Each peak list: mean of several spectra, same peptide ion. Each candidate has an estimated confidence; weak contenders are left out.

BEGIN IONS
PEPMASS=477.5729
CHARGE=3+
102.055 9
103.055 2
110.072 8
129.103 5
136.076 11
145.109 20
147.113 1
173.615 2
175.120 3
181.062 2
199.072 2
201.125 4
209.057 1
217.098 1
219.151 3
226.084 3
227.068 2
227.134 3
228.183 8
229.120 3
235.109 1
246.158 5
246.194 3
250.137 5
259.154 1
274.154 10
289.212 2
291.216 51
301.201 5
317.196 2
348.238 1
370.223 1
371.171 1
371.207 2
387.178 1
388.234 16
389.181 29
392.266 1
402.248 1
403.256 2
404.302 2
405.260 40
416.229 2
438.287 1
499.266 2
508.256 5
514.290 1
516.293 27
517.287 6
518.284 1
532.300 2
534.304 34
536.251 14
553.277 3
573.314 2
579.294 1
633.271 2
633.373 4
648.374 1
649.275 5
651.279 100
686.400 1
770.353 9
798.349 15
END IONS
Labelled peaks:
291.216: y1 +K[iTRAQ4plex]
405.260: y2 +N
534.304: y3 +E
633.373: y4 +V
274.154: b1 +[iTRAQ4plex]-E
389.181: b2 +D
536.251: b3 +F
651.279: b4 +D
798.349: b5 +F
388.234: y2-17
516.293: y3-18
371.171: b2-18
633.271: b4-18
246.158: a1
508.256: a3
770.353: a5
201.125: internal-VE-28
229.120: internal-VE
102.055: imm(E)
145.109: whole tag
Putative peptide: [iTRAQ4plex]-EDFDFVENK[iTRAQ4plex]
Certainty: 99%
PTMs: an iTRAQ 4-plex tag on the N-terminus and an iTRAQ 4-plex tag on K9; Formula: C59[13C]6H95N13[15N]2O21; Matched intensity: 78%

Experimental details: organism=Plasmodium falciparum. Fragmentation was done with HCD.